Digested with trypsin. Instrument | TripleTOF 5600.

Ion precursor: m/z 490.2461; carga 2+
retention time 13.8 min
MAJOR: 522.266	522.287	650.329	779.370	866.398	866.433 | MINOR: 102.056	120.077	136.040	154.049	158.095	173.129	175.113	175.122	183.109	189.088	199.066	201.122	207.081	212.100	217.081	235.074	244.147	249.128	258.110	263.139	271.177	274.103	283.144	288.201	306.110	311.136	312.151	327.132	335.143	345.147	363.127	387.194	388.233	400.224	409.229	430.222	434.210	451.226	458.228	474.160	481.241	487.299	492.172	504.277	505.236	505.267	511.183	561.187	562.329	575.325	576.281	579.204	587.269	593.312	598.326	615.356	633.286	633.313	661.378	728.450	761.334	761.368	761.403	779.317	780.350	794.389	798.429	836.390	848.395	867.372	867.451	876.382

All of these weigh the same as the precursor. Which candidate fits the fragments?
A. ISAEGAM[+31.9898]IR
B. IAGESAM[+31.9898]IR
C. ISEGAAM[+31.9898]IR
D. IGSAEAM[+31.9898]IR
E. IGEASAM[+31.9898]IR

Select C (ISEGAAM[+31.9898]IR).

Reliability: 90%
Annotation:
102.056	Imm-E
158.095	y1-NH3
173.129	a2
175.122	y1
183.109	b2-H2O
189.088	SE-CO internal
201.122	b2
207.081	AM[+31.9898]-CO internal
217.081	SE internal
235.074	AM[+31.9898] internal
258.110	EGA internal
271.177	y2-NH3
274.103	SEG internal
288.201	y2
306.110	AAM[+31.9898] internal
312.151	b3-H2O
363.127	GAAM[+31.9898] internal
387.194	b4
430.222	a5
434.210	y3-NH3
451.226	y3
458.228	b5
481.241	prec-H2O++
505.236	y4-NH3
522.266	y4
576.281	y5-NH3
593.312	y5
633.313	y6-NH3
650.329	y6
761.368	y7-H2O
779.370	y7
848.395	y8-H2O
866.398	y8